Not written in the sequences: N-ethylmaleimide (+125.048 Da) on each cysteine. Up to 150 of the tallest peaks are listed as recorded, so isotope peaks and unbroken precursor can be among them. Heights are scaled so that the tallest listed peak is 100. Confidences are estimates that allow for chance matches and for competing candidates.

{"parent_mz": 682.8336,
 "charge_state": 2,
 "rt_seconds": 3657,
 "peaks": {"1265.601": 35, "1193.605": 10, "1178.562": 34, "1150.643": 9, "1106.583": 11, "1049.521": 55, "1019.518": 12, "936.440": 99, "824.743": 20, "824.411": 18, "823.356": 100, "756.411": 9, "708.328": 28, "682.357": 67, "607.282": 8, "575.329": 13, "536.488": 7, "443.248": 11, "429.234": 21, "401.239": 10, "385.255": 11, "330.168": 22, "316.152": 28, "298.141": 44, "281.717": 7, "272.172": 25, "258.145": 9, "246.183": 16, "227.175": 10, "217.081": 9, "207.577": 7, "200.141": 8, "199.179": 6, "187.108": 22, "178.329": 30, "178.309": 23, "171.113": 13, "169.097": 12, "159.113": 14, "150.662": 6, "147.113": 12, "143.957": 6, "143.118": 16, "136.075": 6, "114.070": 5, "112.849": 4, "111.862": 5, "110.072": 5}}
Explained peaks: y1 +K = 147.113, y2 +V = 246.183, y5 +MDD = 607.282, y6 +T = 708.328, y7 +D = 823.356, y8 +L = 936.440, y9 +L = 1049.521, y10 +E = 1178.562, y11 +S = 1265.601, b2 +VS = 187.108, b3 +E = 316.152, b4 +L = 429.234, b2-H2O = 169.097, b3-H2O = 298.141, a2 = 159.113, a4 = 401.239, internal-LL = 227.175, internal-SEL = 330.168
Peptide: VSELLDTMDDVK 99%
PTMs: none
Formula: C57H97N13O23S
Calculated mass: 1363.6541 Da
Residues the ladder does not order: M8-D10

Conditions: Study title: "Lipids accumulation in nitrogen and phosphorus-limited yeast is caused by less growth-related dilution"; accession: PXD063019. Organisms in this study: Yarrowia lipolytica and Rhodotorula toruloides. Conditions of this sample: strain: IFO0880; material: cells; method: label-free data-dependent acquisition, Orbitrap Fusion Lumos. Protease used: trypsin. Fragment ions were generated by HCD.